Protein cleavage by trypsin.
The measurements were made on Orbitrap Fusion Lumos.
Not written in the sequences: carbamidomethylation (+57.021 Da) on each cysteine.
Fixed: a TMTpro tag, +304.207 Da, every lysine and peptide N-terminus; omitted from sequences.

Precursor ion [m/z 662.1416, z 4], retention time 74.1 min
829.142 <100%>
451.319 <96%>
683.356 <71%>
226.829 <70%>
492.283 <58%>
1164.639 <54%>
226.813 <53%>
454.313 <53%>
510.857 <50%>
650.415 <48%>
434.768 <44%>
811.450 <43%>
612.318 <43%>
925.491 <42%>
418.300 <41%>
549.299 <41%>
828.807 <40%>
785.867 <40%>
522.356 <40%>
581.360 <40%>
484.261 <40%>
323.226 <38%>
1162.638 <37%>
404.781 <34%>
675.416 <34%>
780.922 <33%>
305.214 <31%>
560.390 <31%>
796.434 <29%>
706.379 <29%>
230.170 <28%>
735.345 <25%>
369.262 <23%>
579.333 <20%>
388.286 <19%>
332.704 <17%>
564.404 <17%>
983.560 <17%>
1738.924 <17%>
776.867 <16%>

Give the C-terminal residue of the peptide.
Arginine [R].

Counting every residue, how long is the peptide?
Its length is 15 residues.

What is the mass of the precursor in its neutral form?
2644.537 Da, from (m/z − 1.00728) × 4.

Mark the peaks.
mz,ion
434.768,y4^2
983.560,y5
492.283,y5^2
706.379,y9^2
1738.924,y12
369.262,b1^2
404.781,b2^2
454.313,b3^2
510.857,b4^2
560.390,b5^2
675.416,b7^2
305.214,tag ion

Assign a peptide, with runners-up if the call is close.
* KAVLVDS[Formyl]VVDDKFNR (0.90)